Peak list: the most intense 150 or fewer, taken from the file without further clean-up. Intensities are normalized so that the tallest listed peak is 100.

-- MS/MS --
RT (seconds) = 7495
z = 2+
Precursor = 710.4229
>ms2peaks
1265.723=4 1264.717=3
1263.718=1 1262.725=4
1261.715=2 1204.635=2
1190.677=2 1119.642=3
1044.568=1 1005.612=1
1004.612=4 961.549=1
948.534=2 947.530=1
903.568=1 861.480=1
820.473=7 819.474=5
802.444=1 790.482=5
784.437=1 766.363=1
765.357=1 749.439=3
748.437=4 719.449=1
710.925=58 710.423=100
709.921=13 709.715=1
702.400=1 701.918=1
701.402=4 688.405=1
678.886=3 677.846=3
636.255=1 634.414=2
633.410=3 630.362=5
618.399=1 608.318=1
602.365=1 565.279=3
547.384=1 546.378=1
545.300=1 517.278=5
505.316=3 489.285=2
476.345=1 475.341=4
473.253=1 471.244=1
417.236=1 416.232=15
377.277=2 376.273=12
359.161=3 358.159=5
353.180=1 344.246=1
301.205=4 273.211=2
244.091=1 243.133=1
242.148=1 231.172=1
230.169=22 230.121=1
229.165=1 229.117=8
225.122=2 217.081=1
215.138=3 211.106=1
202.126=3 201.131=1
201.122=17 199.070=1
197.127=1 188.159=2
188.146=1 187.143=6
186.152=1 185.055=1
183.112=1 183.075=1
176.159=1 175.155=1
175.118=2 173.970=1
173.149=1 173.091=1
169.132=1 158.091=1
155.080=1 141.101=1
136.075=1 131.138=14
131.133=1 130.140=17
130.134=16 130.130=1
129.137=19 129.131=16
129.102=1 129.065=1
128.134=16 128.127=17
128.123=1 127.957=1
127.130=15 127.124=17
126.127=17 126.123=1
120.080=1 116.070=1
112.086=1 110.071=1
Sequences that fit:
- [TMT6plex]-ADTIATIEK[TMT6plex] | very strong, 99%
Mods: a TMT 6/10/11-plex tag on the N-terminus and a TMT 6/10/11-plex tag on K9 | Formula: C57[13C]8H112N12[15N]2O20 | Calculated mass: 1418.8386 Da | Mass error: -5.2 ppm | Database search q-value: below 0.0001
Fragment assignments:
- 126.123: reporter
- 126.127: reporter
- 127.124: reporter
- 127.130: reporter
- 128.123: reporter
- 128.127: reporter
- 128.134: reporter
- 129.131: reporter
- 129.137: reporter
- 130.130: reporter
- 130.134: reporter
- 130.140: reporter
- 131.133: reporter
- 131.138: reporter
- 230.169: tag ion
- 231.172: tag ion 13C
- 273.211: a1
- 301.205: b1
- 376.273: y1
- 377.277: y1 13C
- 416.232: b2
- 417.236: b2 13C
- 489.285: a3
- 505.316: y2
- 517.278: b3
- 602.365: a4
- 618.399: y3
- 630.362: b4
- 701.402: b5
- 702.400: b5 13C
- 710.423: p++
- 710.925: p++ 13C
- 719.449: y4
- 784.437: b6-H2O
- 790.482: y5
- 802.444: b6
- 903.568: y6
- 1004.612: y7
- 1005.612: y7 13C
- 1044.568: b8
- 1119.642: y8

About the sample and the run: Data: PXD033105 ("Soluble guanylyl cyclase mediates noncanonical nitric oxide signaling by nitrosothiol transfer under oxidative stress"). Organisms in this study: Mus musculus and Rattus norvegicus. enzyme=trypsin. Which instrument? Q Exactive HF.